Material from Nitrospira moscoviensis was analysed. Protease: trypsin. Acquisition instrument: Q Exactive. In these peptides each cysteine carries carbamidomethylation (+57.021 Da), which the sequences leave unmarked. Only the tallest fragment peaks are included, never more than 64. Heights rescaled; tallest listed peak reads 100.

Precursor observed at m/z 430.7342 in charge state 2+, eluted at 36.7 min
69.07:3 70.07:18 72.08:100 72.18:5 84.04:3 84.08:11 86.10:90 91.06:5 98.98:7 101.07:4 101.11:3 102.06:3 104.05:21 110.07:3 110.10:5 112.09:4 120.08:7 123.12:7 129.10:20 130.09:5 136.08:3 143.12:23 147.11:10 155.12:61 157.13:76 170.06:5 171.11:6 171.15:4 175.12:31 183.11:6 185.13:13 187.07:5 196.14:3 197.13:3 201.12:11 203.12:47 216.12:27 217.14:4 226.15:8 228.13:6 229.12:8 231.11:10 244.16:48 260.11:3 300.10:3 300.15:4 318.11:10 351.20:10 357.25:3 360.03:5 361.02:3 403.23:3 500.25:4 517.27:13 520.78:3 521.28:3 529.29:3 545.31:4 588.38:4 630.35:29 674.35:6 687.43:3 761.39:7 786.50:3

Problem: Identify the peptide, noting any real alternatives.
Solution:
- VMLNLDR (99%)

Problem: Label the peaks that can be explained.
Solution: 72.08 is Imm-V; 86.10 is Imm-L/I; 203.12 is a2; 175.12 is y1; 630.35 is y5; 104.05 is Imm-M; 517.27 is y4; 201.12 is int(LD-28); 231.11 is b2; 229.12 is int(LD); 761.39 is y6; 228.13 is int(LN); 112.09 is Imm-R-17; 500.25 is y4-17; 403.23 is y3

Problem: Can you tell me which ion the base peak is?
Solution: m/z 72.08, ion Imm-V, the immonium ion of valine.